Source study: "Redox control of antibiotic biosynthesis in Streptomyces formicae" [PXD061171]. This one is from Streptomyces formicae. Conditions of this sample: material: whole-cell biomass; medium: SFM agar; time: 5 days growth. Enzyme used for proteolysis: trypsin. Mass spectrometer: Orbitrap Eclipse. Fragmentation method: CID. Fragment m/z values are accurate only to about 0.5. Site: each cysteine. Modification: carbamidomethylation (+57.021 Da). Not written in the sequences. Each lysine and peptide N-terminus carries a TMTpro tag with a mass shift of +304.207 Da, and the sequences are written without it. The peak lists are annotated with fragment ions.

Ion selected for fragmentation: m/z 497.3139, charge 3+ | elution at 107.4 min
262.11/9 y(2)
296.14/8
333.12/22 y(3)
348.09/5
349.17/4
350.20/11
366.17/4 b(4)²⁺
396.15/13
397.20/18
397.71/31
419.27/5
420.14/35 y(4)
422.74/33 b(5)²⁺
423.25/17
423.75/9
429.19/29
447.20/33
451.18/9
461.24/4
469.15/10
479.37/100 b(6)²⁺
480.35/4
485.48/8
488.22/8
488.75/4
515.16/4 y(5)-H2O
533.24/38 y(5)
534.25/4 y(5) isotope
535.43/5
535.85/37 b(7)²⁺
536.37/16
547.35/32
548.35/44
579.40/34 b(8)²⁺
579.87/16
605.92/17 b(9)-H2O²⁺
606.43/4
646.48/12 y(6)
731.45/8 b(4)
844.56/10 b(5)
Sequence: LLAEILISASR
Match probability: 0.99
Elemental formula: C61[13C]7H121N15[15N]2O19; Monoisotopic mass: 1488.9200 Da; Protein's organism: Streptomyces formicae; Neutral mass: 1488.920 Da